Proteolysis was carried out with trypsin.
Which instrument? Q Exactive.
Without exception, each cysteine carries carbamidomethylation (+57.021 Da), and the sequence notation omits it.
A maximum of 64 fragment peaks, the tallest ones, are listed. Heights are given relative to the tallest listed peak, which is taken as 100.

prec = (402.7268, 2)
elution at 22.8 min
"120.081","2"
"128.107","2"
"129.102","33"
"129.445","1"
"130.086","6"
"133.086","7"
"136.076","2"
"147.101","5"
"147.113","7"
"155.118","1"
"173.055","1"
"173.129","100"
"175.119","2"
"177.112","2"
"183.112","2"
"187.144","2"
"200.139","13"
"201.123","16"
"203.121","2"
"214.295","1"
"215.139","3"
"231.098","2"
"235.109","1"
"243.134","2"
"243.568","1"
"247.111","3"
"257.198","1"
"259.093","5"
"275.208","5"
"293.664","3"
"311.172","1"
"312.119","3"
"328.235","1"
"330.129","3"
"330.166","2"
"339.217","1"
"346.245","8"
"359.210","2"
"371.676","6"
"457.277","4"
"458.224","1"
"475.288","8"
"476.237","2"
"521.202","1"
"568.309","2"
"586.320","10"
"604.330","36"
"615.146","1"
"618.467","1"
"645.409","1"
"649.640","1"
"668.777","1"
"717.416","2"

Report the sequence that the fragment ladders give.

The precursor is at m/z 402.7268, its charge is 2+, and its neutral mass is 803.439 Da.

y series | from C-terminus | start H2O + H+ (19.018):
y1 147.113: +128.095 = K
y2 275.208: +128.095 = K
y3 346.245: +71.037 = A
y4 475.288: +129.043 = E
y5 604.330: +129.042 = E
y6 717.416: +113.086 = L/I
Step from the last y ion to MH+: 87.03 = S

Take a proton (1.007) as the start and read the b series from the N-terminus:
b2 201.123: +200.116 = a gap (could be L/I + S, or T + V, in either order)
b3 330.166: +129.043 = E

The assignment is SLEEAKK, and calculation gives its mass as 803.439 Da. These steps cannot tell L from I.

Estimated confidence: 99%
Ions assigned: 173.129 -> a2 | 604.330 -> y5 | 129.102 -> y1-H2O | 201.123 -> b2 | 200.139 -> AK internal | 586.320 -> y5-H2O | 475.288 -> y4 | 346.245 -> y3 | 147.113 -> y1 | 130.086 -> y1-NH3 | 275.208 -> y2 | 259.093 -> EE internal | 457.277 -> y4-H2O | 215.139 -> LE-CO internal | 330.129 -> EEA internal | 312.119 -> EEA-H2O internal | 293.664 -> y5-H2O(2+) | 717.416 -> y6 | 359.210 -> y6(2+) | 183.112 -> b2-H2O | 243.134 -> LE internal | 330.166 -> b3 | 231.098 -> EE-CO internal | 257.198 -> y2-H2O | 458.224 -> EEAK internal | 328.235 -> y3-H2O